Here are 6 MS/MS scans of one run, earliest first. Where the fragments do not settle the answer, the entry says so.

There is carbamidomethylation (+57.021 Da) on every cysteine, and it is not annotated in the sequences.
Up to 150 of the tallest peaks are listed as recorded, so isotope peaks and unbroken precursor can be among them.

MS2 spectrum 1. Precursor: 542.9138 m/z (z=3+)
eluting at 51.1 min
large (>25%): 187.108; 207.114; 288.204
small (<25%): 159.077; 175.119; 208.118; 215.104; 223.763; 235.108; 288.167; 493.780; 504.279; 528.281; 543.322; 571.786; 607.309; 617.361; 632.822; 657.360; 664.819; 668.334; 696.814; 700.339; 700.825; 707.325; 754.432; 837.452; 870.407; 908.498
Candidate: YADASM[+15.9949]AM[+15.9949]HLTDIR
Certainty: probable, 90%
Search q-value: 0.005; Protein match: Uncharacterized protein (RvY_18949-1, A0A1D1W7N0); Location: 363-376
Peak annotations: 288.204 = y2, 207.114 = a2, 664.819 = y12-CH4SO++, 696.814 = y12++, 175.119 = y1, 617.361 = y5, 235.108 = b2, 504.279 = y4, 908.498 = y8-CH4SO, 159.077 = int(AS), 208.118 = a2 isotope

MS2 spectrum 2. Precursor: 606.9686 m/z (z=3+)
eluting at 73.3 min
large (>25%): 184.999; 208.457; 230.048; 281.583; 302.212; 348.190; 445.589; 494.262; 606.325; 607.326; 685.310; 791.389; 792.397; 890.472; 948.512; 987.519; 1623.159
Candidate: LSGDTPNFPVGESGISGGK
Certainty: probable, 90%
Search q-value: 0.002; Protein match: NECAP PHear domain-containing protein (RvY_08946-1, A0A1D1VA71); Location: 218-236
Peak annotations: 987.519 = y11, 791.389 = y9, 494.262 = y11++, 685.310 = b7, 890.472 = y10, 348.190 = y4, 792.397 = y9 isotope

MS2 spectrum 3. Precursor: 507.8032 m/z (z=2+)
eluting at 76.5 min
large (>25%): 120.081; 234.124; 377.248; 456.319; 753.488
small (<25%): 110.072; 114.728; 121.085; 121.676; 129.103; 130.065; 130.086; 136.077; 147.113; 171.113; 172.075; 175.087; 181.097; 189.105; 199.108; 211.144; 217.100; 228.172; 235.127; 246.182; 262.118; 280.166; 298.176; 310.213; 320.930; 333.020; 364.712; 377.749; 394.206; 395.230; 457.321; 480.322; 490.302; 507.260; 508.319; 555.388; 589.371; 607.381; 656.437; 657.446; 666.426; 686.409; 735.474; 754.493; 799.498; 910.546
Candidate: NFPTVPLVK
Certainty: secure, 98%
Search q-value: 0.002; Protein match: UTP--glucose-1-phosphate uridylyltransferase (RvY_10163-1, A0A1D1VBW1); Location: 430-438
Peak annotations: 234.124 = a2, 753.488 = y7, 456.319 = y4, 120.081 = imm(F), 377.248 = y7++, 754.493 = y7 isotope, 656.437 = y6, 310.213 = int(VPL), 262.118 = b2, 377.749 = y7++ isotope, 147.113 = y1, 246.182 = y2, 457.321 = y4 isotope, 211.144 = int(PL), 235.127 = a2 isotope, 555.388 = y5, 280.166 = int(PTV-H2O), 181.097 = int(PT-H2O), 298.176 = int(PTV), 607.381 = int(PTVPLV), 199.108 = int(PT), 130.086 = y1-NH3, 171.113 = int(PT-CO), 657.446 = y6 isotope, 129.103 = y1-H2O, 735.474 = y7-H2O, 228.172 = y2-H2O, 121.085 = imm(F) isotope, 395.230 = int(PTVP)

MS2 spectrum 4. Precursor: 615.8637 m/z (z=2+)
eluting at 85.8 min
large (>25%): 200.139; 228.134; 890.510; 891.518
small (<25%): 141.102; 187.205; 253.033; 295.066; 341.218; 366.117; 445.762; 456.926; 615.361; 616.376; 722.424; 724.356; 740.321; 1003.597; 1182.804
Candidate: NLIPAYATVIR
Certainty: favoured, 75%
Peak annotations: 890.510 = y8, 200.139 = a2, 891.518 = y8 isotope, 228.134 = b2, 341.218 = b3, 445.762 = y8++, 722.424 = y6, 1003.597 = y9

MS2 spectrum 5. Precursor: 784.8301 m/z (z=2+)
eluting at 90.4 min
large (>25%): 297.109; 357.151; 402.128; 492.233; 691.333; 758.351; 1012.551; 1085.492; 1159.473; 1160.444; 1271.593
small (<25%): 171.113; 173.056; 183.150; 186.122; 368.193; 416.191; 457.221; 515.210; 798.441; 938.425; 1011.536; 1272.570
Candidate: GPNFQDVNDGDLYD
Certainty: probable, 85%
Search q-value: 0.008; Protein match: vesicle-fusing ATPase (RvY_00236, A0A1D1UD02); Location: 805-818
Peak annotations: 1159.473 = b11, 297.109 = y2, 758.351 = b7, 402.128 = int(NDGD), 1272.570 = b12, 416.191 = b4
Likely co-fragmented peptide: GLQSVFNNFASEEK [z=2] - 171.113 = b2, 492.233 = y4, 938.425 = y8, 1085.492 = y9, 1271.593 = y11

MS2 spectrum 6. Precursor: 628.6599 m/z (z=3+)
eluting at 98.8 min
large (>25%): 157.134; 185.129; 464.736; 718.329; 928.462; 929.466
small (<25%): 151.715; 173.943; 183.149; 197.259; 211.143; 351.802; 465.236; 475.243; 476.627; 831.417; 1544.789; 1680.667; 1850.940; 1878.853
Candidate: not identified

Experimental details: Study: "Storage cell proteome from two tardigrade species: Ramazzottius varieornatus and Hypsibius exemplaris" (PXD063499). Organisms in this study: Ramazzottius varieornatus and Hypsibius exemplaris. The sample: material: storage cells; treatment: starved 48 h. Enzyme used for proteolysis: trypsin. Mass spectrometer Orbitrap Exploris 480, fragmentation HCD.